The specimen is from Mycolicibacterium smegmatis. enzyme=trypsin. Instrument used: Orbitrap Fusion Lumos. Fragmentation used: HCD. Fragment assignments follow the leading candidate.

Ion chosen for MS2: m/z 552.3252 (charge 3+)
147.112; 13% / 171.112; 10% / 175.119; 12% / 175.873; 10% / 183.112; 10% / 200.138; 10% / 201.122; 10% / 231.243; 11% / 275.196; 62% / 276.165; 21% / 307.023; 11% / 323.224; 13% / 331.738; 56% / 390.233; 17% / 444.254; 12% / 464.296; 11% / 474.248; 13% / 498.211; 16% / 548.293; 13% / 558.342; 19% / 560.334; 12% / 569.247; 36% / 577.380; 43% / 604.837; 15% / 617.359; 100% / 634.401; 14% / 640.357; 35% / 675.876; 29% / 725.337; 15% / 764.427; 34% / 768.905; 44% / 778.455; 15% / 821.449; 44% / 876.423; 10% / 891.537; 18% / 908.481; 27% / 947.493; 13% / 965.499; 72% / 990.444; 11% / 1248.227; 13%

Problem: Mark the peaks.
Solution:
| m/z | ion |
|---|---|
| 617.359 | y7 |
| 965.499 | y11 |
| 821.449 | y9 |
| 577.380 | b5 |
| 764.427 | y8 |
| 908.481 | y10 |
| 891.537 | b9 |
| 390.233 | y4 |
| 947.493 | y11-H2O |
| 474.248 | y11-H2O(2+) |
| 147.112 | y1 |
| 560.334 | y6 |
| 464.296 | b4 |
| 201.122 | y2-NH3 |
| 171.112 | int. IG |
| 200.138 | y2-H2O |

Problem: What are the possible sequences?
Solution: HKVVIIGSGFGGLTAAK
Estimated confidence: 99%
Other contenders: nothing close

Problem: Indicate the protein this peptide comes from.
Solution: NADH:ubiquinone reductase (non-electrogenic) (ndh, A0QYD6), residues 12 to 28.